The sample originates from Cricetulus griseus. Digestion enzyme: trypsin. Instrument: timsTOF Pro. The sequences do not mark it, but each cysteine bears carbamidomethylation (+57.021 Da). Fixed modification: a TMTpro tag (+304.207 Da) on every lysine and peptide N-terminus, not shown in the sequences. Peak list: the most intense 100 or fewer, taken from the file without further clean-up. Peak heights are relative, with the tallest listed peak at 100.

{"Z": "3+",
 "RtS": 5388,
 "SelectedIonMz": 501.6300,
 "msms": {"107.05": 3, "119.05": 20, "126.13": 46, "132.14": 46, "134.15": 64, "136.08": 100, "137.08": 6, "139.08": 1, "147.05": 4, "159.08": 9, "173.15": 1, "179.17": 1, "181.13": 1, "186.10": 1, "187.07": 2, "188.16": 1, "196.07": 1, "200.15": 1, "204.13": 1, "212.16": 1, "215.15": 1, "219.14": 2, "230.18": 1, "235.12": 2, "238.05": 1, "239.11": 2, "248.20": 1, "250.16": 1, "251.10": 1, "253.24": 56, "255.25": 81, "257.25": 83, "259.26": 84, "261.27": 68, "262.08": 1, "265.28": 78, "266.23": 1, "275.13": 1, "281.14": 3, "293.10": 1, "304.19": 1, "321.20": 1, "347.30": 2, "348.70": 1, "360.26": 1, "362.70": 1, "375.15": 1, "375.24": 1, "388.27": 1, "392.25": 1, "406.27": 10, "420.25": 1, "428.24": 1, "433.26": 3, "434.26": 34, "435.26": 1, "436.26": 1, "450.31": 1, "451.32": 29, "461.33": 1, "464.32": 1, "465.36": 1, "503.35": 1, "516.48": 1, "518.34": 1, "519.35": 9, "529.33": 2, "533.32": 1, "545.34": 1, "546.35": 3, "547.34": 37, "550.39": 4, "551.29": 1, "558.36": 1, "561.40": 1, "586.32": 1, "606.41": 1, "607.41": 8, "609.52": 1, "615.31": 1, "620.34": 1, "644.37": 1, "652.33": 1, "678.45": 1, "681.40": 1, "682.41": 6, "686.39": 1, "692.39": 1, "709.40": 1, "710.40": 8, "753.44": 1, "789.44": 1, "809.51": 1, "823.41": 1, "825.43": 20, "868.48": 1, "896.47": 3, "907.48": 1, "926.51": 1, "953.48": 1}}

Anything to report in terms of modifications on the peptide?
No, nothing to report.

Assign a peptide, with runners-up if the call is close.
ELYDAGVK (secure)

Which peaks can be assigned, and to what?
reporter: 126.13
reporter: 132.14
reporter: 134.15
immonium Y: 136.08
immonium Y isotope: 137.08
a1: 406.27
b1: 434.26
b1 isotope: 435.26
b1 2nd isotope: 436.26
y1: 451.32
a2: 519.35
b2-18: 529.33
b2: 547.34
y2: 550.39
y3: 607.41
y4: 678.45
a3: 682.41
b3: 710.40
b4: 825.43
b5: 896.47
b6: 953.48

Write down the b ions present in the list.
b1, b2, b3, b4, b5 and b6.